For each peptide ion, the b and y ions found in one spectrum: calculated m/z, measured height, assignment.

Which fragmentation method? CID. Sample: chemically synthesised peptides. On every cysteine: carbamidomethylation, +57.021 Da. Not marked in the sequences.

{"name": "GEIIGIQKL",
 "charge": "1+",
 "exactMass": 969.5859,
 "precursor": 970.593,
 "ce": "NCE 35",
 "mz": [300.155,388.255,413.239,470.261,501.340,558.361,583.345,671.445,711.404,784.529,839.499,913.572],
 "int": [14,24,16,43,8,100,88,85,65,76,29,4],
 "annotation": ["b3","y3","b4","b5","y4","y5","b6","y6","b7","y7","b8","y8"]}

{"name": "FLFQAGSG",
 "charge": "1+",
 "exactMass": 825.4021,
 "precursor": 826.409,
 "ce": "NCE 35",
 "mz": [261.160,291.130,408.228,419.188,536.287,566.257,607.324,664.345,679.341,751.377],
 "int": [8,1,8,19,42,39,100,52,2,85],
 "annotation": ["b2","y4","b3","y5","b4","y6","b5","b6","y7","b7"]}

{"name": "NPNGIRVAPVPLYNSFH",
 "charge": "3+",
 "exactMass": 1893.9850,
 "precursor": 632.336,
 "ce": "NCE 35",
 "mz": [212.103,303.145,326.680,376.214,390.177,411.733,439.214,460.259,496.251,504.220,509.793,537.274,558.320,572.793,614.862,622.327,652.353,667.283,696.393,700.378,751.421,753.415,756.920,780.367,785.430,796.931,822.458,842.452,870.465,877.420,919.511,976.489,1018.579,1073.542],
 "int": [2,1,4,10,3,36,100,23,7,4,38,17,7,5,12,3,2,13,5,4,6,4,4,5,26,1,19,13,10,60,1,2,28,22],
 "annotation": ["b2","y2","b6++","b7++","y3","b8++","y7++","b9++","b5","y4","b10++","y9++","b11++","y10++","b12++","y11++","b6","y5","b13++","y12++","b7","b14++","y13++","y6","y14++","b15++","b8","y15++","b16++","y7","b9","y8","b10","y9"]}

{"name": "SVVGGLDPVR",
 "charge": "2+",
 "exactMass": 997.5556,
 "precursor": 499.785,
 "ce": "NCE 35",
 "mz": [175.119,187.108,274.187,286.176,300.179,328.690,343.198,357.201,371.240,400.219,406.735,456.269,486.267,513.303,599.351,628.330,656.373,713.394,812.462,824.451],
 "int": [5,20,1,15,2,2,8,2,20,10,100,6,23,7,12,14,24,68,54,3],
 "annotation": ["y1","b2","y2","b3","y5++","y6++","b4","y7++","y3","b5","y8++","y9++","y4","b6","y5","b7","y6","y7","y8","b9"]}

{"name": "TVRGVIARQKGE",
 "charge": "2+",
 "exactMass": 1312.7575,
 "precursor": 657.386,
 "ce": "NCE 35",
 "mz": [201.123,333.177,357.224,401.233,414.246,427.272,450.767,461.235,479.277,491.301,513.314,555.349,557.328,583.859,606.862,617.337,626.398,688.374,697.436,801.458,853.537,900.526,957.548],
 "int": [3,7,21,3,7,28,5,10,5,19,10,47,26,72,17,60,72,17,17,26,17,26,100],
 "annotation": ["b2","y3","b3","y7++","b4","b8++","y8++","y4","y9++","b9++","b5","b10++","y10++","b11++","y11++","y5","b6","y6","b7","y7","b8","y8","y9"]}

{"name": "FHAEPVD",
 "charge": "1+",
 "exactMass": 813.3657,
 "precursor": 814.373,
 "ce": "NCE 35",
 "mz": [285.135,330.166,356.172,459.209,485.214,530.246,582.267,667.305,681.336],
 "int": [27,15,16,3,100,6,3,3,32],
 "annotation": ["b2","y3","b3","y4","b4","y5","b5","y6","b6"]}

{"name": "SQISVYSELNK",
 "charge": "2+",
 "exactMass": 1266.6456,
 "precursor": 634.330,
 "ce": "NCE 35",
 "mz": [216.098,261.156,329.182,374.240,377.193,416.214,426.727,470.243,503.282,515.282,526.785,590.314,678.346,753.378,765.378,852.446,894.420,939.478,1007.504,1052.562,1121.547],
 "int": [20,4,12,5,1,10,1,3,8,35,12,21,7,100,3,21,3,38,4,41,5],
 "annotation": ["b2","y2","b3","y3","y6++","b4","y7++","y8++","y4","b5","y9++","y5","b6","y6","b7","y7","b8","y8","b9","y9","b10"]}

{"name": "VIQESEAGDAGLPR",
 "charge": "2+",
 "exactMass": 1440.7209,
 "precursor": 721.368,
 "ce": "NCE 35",
 "mz": [213.160,272.172,341.218,385.256,442.277,443.225,470.261,486.741,513.314,557.293,615.291,628.341,671.833,685.363,686.336,756.400,757.373,814.394,885.442,929.421,972.474,1000.458,1057.480,1101.517,1170.564,1229.576,1267.616],
 "int": [2,73,10,24,37,8,10,2,31,12,74,24,6,78,44,64,48,10,32,17,38,26,27,29,100,11,2],
 "annotation": ["b2","y2","b3","y3","y4","y9++","b4","y10++","y5","b5","y12++","y6","y13++","y7","b6","y8","b7","b8","y9","b9","y10","b10","b11","y11","b12","y12","b13"]}

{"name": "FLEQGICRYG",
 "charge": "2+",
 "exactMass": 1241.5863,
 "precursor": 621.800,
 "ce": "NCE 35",
 "mz": [239.103,261.160,363.174,390.202,395.204,427.203,491.724,502.753,518.261,548.266,555.234,575.282,584.284,668.318,688.366,725.340,848.397,853.398,982.441,1004.498,1095.525],
 "int": [10,34,2,23,41,5,27,23,25,13,100,16,73,22,22,86,12,60,63,23,1],
 "annotation": ["y2","b2","y6++","b3","y3","y7++","y8++","b8++","b4","y9++","y4","b5","b9++","y5","b6","y6","b7","y7","y8","b8","y9"]}

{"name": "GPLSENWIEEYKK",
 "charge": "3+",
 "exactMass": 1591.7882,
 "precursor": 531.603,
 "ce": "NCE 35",
 "mz": [155.081,268.166,355.198,555.285,567.314,619.806,663.322,696.356,719.864,784.362,809.440],
 "int": [3,5,1,5,1,13,100,7,61,2,1],
 "annotation": ["b2","b3","b4","y8++","y4","y9++","y10++","y5","y11++","b7","y6"]}

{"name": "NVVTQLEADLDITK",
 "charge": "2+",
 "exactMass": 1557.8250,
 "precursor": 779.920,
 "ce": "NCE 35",
 "mz": [248.160,313.187,361.245,388.213,414.235,476.271,509.277,542.293,573.306,589.356,623.830,655.377,673.364,704.383,722.898,784.420,855.457,904.462,970.484,1017.546,1083.568,1145.605,1198.595,1246.652,1311.679,1345.721,1412.727],
 "int": [9,24,14,2,11,43,2,12,9,34,7,45,44,52,15,3,17,88,21,53,27,36,21,100,21,59,21],
 "annotation": ["y2","b3","y3","y7++","b4","y4","y9++","b5","y10++","y5","y11++","b6","y12++","y6","y13++","b7","b8","y8","b9","y9","b10","y10","b11","y11","b12","y12","b13"]}

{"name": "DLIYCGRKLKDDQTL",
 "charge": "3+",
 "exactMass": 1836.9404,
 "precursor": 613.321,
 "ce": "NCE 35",
 "mz": [229.118,233.150,342.202,361.208,476.235,505.266,558.822,560.303,587.333,591.262,624.350,665.296,667.348,681.864,719.357,722.318,748.880,803.406,805.422,832.441,853.930],
 "int": [16,4,7,2,2,2,2,3,4,1,3,3,13,5,2,2,100,20,89,4,40],
 "annotation": ["b2","y2","b3","y3","y4","b4","y9++","b9++","y10++","y5","b10++","b5","y11++","b11++","y6","b6","y12++","b13++","y13++","y7","b14++"]}